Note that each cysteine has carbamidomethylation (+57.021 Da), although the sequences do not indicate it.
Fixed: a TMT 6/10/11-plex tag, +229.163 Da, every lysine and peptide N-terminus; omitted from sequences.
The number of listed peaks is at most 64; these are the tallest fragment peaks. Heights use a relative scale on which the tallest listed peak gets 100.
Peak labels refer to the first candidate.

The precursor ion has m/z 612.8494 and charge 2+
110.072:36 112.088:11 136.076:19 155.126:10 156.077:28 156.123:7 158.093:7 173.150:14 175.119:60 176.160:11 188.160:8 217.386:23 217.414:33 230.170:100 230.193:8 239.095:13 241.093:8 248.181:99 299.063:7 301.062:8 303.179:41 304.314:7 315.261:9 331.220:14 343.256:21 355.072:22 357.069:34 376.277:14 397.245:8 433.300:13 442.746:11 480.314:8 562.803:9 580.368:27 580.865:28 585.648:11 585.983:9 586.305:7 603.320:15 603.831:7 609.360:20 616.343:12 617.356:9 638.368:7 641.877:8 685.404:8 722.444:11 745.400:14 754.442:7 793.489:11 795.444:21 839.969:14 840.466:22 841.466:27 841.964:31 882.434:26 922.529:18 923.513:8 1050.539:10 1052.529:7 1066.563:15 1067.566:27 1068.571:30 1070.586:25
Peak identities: y1 +R 175.119 | y2 +Q 303.179 | y5 +LAE 616.343 | y6 +E 745.400 | y7 +H 882.434 | b1 +L 343.256 | b2 +H 480.314 | b3 +E 609.360 | b4 +L 722.444 | b5 +A 793.489 | b5^2+ 397.245 | b6 +E 922.529 | y1-NH3 158.093 | a1 315.261 | immonium H 110.072 | immonium R-NH3 112.088 | intact tag 230.170
Candidate: LHELAEQR
Conf.: near certain, 99%
Theoretical neutral mass: 1223.6825 Da | Precursor mass error: +1.4 ppm | Intensity explained: 34% | Cleavages seen: 7 of 7 | Precursor neutral mass: 1223.684 Da | Order not shown by the fragments: none

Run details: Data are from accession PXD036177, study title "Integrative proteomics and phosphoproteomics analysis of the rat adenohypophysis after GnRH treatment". The origin of the sample is Rattus norvegicus. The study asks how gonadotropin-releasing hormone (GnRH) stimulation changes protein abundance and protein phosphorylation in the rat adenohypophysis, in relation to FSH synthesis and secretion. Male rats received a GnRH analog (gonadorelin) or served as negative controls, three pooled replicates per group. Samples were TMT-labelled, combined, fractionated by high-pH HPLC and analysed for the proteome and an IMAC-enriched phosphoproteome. Digestion was done with trypsin. How were the spectra acquired? On Q Exactive HF, using HCD.